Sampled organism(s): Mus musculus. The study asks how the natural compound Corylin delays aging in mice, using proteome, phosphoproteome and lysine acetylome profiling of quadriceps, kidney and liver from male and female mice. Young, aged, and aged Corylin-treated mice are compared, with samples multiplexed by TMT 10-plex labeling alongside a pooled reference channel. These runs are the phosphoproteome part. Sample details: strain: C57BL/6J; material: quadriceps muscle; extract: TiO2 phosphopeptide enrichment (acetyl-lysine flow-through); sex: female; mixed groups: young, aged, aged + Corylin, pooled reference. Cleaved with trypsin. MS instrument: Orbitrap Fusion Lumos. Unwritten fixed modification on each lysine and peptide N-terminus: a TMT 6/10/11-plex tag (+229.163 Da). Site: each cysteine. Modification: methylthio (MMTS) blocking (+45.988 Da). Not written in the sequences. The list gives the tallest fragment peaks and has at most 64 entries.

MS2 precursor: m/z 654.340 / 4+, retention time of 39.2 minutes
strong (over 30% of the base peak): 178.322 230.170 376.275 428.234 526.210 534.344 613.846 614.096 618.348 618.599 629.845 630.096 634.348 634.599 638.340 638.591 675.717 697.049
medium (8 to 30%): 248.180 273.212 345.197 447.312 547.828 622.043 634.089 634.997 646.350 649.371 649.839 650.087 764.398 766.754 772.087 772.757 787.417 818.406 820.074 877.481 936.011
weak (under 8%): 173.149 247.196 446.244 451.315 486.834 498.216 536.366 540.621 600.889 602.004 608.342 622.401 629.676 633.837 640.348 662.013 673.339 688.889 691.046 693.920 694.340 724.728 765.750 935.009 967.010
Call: DT[+79.9663]PPKREEM[+15.9949]VLDDSAK
Assignment confidence: near certain
Elemental formula: C100[13C]12H188N24[15N]3O39PS | Monoisotopic mass: 2613.3330 Da | Explained intensity: 52% | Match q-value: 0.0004 | Protein match: Sarcoplasmic/endoplasmic reticulum calcium ATPase 1 (Atp2a1, Q8R429) | Residues: 568-583 | Protein's organism: Mus musculus | Precursor neutral mass: 2613.331 Da | Order not fixed by the main ion series: P3-V10
Peaks accounted for: 230.170 [tag ion]; 345.197 [b1]; 376.275 [y1]; 428.234 [b2-H3PO4]; 447.312 [y2]; 498.216 [a2]; 526.210 [b2]; 534.344 [y3]; 608.342 [b6-H2O^2]; 629.845 [precursor-H3PO4^4]; 630.096 [precursor-H3PO4^4 13C]; 638.340 [precursor-CH4SO^4]; 638.591 [precursor-CH4SO^4 13C]; 649.371 [y4]; 649.839 [precursor-H2O^4]; 650.087 [precursor-NH3^4]; 694.340 [b13^3]; 697.049 [y14^3]; 764.398 [y5]; 877.481 [y6]